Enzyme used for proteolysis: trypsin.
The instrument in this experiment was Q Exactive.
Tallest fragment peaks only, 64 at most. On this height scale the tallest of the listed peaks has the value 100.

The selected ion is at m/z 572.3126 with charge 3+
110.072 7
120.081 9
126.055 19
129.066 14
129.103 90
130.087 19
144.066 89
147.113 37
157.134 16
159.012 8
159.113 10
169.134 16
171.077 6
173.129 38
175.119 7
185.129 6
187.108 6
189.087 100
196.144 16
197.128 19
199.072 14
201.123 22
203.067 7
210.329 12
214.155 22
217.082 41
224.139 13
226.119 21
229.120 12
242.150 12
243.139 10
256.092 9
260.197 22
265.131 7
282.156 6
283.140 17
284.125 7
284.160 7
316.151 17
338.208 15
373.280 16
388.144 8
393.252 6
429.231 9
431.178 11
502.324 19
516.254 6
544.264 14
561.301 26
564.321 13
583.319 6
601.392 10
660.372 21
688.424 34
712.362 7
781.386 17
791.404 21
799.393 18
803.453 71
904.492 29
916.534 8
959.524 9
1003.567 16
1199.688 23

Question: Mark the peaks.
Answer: 147.113 -> y1 +K, 260.197 -> y2 +I, 373.280 -> y3 +L, 502.324 -> y4 +E, 601.392 -> y5 +V, 688.424 -> y6 +S, 803.453 -> y7 +D, 916.534 -> y8 +L, 1003.567 -> y9 +S, 1199.688 -> y11 +PV, 217.082 -> b2 +DT, 388.144 -> b4 +GN, 712.362 -> b7 +KPV, 799.393 -> b8 +S, 129.103 -> y1-H2O, 130.087 -> y1-NH3, 199.072 -> b2-H2O, 256.092 -> b3-H2O, 781.386 -> b8-H2O, 189.087 -> a2, 284.160 -> internal PVS, 316.151 -> internal SLD, 429.231 -> internal SVEL, 431.178 -> internal DSVE

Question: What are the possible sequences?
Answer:
  DTGNKPVSLDSVELIK - high

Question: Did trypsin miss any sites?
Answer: None were missed.